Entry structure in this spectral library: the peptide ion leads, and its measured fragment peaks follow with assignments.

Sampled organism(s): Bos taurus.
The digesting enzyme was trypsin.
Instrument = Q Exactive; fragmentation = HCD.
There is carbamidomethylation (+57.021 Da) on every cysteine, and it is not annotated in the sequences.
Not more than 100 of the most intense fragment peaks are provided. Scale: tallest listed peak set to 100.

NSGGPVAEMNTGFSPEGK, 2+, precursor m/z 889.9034
140.178	10	?
147.113	14	y_1
152.660	10	?
153.149	10	?
153.171	12	?
156.076	13	?
169.133	21	?
178.582	11	?
181.419	10	?
190.659	11	?
191.298	11	?
202.082	28	b_2
204.134	22	y_2
216.983	63	?
217.009	47	?
235.370	11	?
239.095	10	?
252.133	11	?
267.116	17	?
283.176	12	?
303.992	29	?
316.124	13	b_4
331.205	12	?
394.203	14	?
396.151	12	b_5-NH3
400.231	16	?
412.221	10	y_4-H2O
430.228	94	y_4
495.223	25	b_6-NH3
512.246	22	b_6
517.263	44	y_5
541.262	15	?
542.256	15	?
544.197	17	?
566.256	21	b_7-NH3
654.343	17	?
655.360	11	?
657.277	13	?
695.292	13	b_8-NH3
721.346	39	y_7
731.331	13	?
732.344	25	y_14²⁺
732.849	26	y_14²⁺ M+1
750.387	19	?
783.868	12	?
822.394	27	y_8
833.393	16	?
841.386	13	?
880.943	16	?
881.415	20	?
936.442	27	y_9
1067.487	49	y_10
1124.506	24	?
1125.519	44	?
1136.566	24	?
1196.535	68	y_11
1254.575	13	?
1255.607	13	?
1265.623	15	?
1267.573	100	y_12
1325.601	20	?
1463.689	25	y_14
Estimated confidence: 99%

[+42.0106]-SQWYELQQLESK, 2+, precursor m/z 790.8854
143.118	6	?
147.113	17	y_1
157.134	4	?
159.077	6	?
159.092	47	Imm-W
169.133	4	?
173.129	10	?
175.119	10	?
183.148	5	?
187.144	7	?
197.129	4	?
198.087	7	?
212.103	6	?
216.134	9	y_2-H2O
217.082	5	int(ES)
225.123	5	?
234.145	39	y_2
239.114	4	?
240.098	100	b_2-H2O
242.149	9	int(LQ)
244.166	5	?
257.124	4	int(QQ)
258.108	38	b_2
261.161	4	?
277.086	5	?
293.113	10	int(YE)
298.118	4	?
301.188	6	?
303.998	17	?
322.155	8	int(WY-CO)
327.131	7	?
329.182	4	?
345.178	22	y_3-H2O
350.148	5	int(WY)
353.183	6	int(ELQ-H2O)
357.178	4	?
363.187	21	y_3
371.195	5	int(ELQ)
384.190	4	?
390.167	7	?
399.169	4	?
406.201	4	int(YEL)
416.192	26	a_3
426.177	4	b_3-H2O
444.188	54	b_3
476.273	24	y_4
477.269	4	?
479.193	11	int(WYE)
481.238	4	?
497.277	5	?
499.249	4	int(ELQQ)
534.259	6	int(YELQ)
586.317	6	y_5-H2O
589.238	5	b_4-H2O
604.333	25	y_5
607.253	27	b_4
612.335	5	?
703.310	4	?
706.440	20	?
714.375	6	y_6-H2O
715.364	14	y_6-NH3
717.357	11	y_11-H2O²⁺
726.345	13	?
727.338	4	?
732.394	24	y_6
733.388	8	?
736.291	18	b_5
737.316	5	?
773.387	5	?
774.371	5	?
819.522	5	?
827.938	4	?
828.432	6	?
830.488	14	?
836.437	4	?
845.474	46	y_7
849.374	5	b_6
890.555	4	?
893.959	6	?
905.438	4	?
956.499	7	y_8-H2O
957.484	9	y_8-NH3
959.428	5	b_7-H2O
972.954	6	?
974.514	69	y_8
1023.459	5	?
1045.572	6	?
1065.516	4	?
1066.035	8	?
1084.568	5	?
1105.508	6	b_8
1119.570	5	y_9-H2O
1120.551	9	y_9-NH3
1137.583	85	y_9
1140.524	4	?
1157.583	4	?
1192.636	8	?
1218.558	6	?
1305.680	5	?
1323.656	25	y_10
Estimated confidence: 99%

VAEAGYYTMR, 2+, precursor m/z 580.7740
143.118	49	a_2
145.061	9	?
147.113	33	?
155.082	9	?
157.134	72	?
169.133	8	?
171.113	48	b_2
173.056	8	?
173.092	16	?
175.119	36	y_1
185.129	28	?
185.165	14	?
197.129	14	?
200.140	8	?
201.087	23	?
213.033	29	?
213.086	8	?
214.154	7	?
225.099	13	?
233.166	10	?
244.093	9	?
272.126	13	int(AEA)
272.172	10	?
300.158	29	b_3
303.990	25	?
308.161	10	?
311.177	7	?
312.164	8	?
326.172	14	?
329.151	11	?
329.193	91	?
379.196	19	?
397.209	28	?
407.209	12	y_3
417.246	11	?
444.219	43	?
488.220	44	?
488.293	11	?
488.730	15	?
496.240	8	?
510.291	11	?
515.284	8	?
516.284	17	?
558.760	11	?
563.266	9	?
567.258	9	?
570.270	32	y_4
571.284	32	?
571.798	14	?
572.313	10	?
582.759	9	?
586.320	10	?
589.283	11	?
607.284	65	?
617.329	29	?
622.295	9	?
648.310	8	?
650.313	20	?
656.292	22	?
676.331	16	?
677.291	12	?
678.314	23	?
688.364	8	?
691.805	10	?
720.321	51	?
721.315	24	?
722.341	8	?
733.329	19	y_5
735.344	47	?
745.380	21	?
757.903	8	?
762.378	8	?
763.402	16	?
765.368	8	?
769.826	9	?
777.834	100	?
790.360	89	y_6
805.360	23	?
806.344	16	?
814.351	11	?
822.368	29	?
823.388	10	?
842.380	9	?
861.396	58	y_7
875.354	10	?
904.464	13	?
911.450	8	?
913.421	9	?
918.459	8	?
919.423	20	?
920.406	8	?
929.419	8	?
932.448	9	?
972.422	9	y_8-H2O
975.465	8	?
990.435	52	y_8
1046.447	8	?
1061.479	23	y_9
1063.473	13	?
1134.506	11	?
Estimated confidence: 99%

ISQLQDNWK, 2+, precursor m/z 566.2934
147.113	27	y_1
155.118	7	?
157.134	10	?
159.092	9	Imm-W
173.092	5	?
173.129	33	a_2
175.119	28	?
183.114	7	b_2-H2O
189.087	7	?
193.097	24	?
197.128	15	?
200.140	10	?
201.123	28	b_2
207.113	10	?
213.033	7	?
214.155	8	int(QL-CO)
216.098	30	int(SQ)
216.639	41	?
217.082	13	?
221.092	10	?
223.156	4	?
226.082	5	?
226.118	11	?
230.081	15	?
235.110	4	?
239.114	11	?
242.150	9	int(QL)
244.094	5	int(QD)
260.197	8	?
272.171	47	?
288.203	5	?
290.112	6	?
301.128	5	int(NW)
304.001	9	?
308.124	8	?
311.107	5	?
311.172	23	b_3-H2O
329.182	19	b_3
333.192	13	y_2
338.183	7	?
353.183	10	?
439.244	6	?
442.261	7	b_4
444.280	22	?
447.236	23	y_3
447.719	11	?
448.233	10	?
449.209	5	?
451.267	5	?
457.230	52	y_7-H2O²⁺
466.228	7	?
476.248	5	?
483.224	5	?
488.781	4	?
491.268	15	?
499.780	23	?
501.237	6	y_8-NH3²⁺
528.210	5	?
548.774	5	?
557.287	6	prec-H2O²⁺
562.259	41	y_4
577.294	14	?
590.306	9	?
595.253	7	?
613.258	9	?
644.395	13	?
656.271	6	?
672.311	10	y_5-H2O
673.292	31	y_5-NH3
678.341	33	?
681.274	5	?
682.271	19	?
690.322	59	y_5
692.833	6	?
700.292	20	?
703.392	15	?
704.377	6	?
724.355	5	?
768.346	6	?
773.437	20	?
786.364	7	?
803.403	100	y_6
825.410	15	?
875.438	6	?
884.476	15	?
901.492	7	?
912.443	35	?
913.464	7	?
914.438	35	y_7-NH3
931.467	30	y_7
932.454	12	?
983.468	7	?
998.524	6	?
1000.487	11	y_8-H2O
1001.460	21	y_8-NH3
1018.495	100	y_8
1029.495	5	?
1043.411	5	?
1114.447	12	?
1116.452	7	?
Estimated confidence: 99%